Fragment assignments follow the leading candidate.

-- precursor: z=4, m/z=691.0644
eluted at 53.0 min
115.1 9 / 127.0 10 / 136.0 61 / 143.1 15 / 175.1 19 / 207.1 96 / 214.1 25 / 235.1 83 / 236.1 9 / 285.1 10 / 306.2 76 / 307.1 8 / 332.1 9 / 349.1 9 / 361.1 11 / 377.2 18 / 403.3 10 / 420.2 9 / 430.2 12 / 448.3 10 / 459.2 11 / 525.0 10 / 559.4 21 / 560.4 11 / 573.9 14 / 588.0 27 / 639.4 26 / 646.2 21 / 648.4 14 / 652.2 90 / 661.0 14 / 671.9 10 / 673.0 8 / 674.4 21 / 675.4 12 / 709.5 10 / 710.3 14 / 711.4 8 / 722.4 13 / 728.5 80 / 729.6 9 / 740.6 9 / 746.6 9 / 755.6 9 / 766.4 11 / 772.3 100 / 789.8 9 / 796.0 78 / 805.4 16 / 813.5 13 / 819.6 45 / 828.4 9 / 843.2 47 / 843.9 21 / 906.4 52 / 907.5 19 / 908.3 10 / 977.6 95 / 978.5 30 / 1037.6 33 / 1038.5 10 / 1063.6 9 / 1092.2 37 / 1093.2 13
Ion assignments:
175.1 y1 +R
430.2 y4 +AAI
559.4 y5 +E
674.4 y6 +D
805.4 y7 +M
403.3 y7++
843.2 y24+++
235.1 b2 +AY
306.2 b3 +A
377.2 b4 +A
448.3 b5 +A
207.1 a2
420.2 a5
136.0 imm Y
675.4 y6 M+1
Best hit: AYAAAMGGDPC(cam)QPTPAHMKMDEAAIR isolated at M+1
Certainty: 75%
Close rivals: AYAAAMGGDPC(cam)Q(deam)PTPAHMKMDEAAIR - 10%

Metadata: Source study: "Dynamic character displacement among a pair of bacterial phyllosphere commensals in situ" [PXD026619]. Species in the dataset: Rhizobium sp. Leaf68 and Sphingomonas sp. Leaf257. Protease for the digest: trypsin. Instrument: Orbitrap Fusion (fragmentation by HCD). The fragment scans are low resolution (about ±0.5 m/z).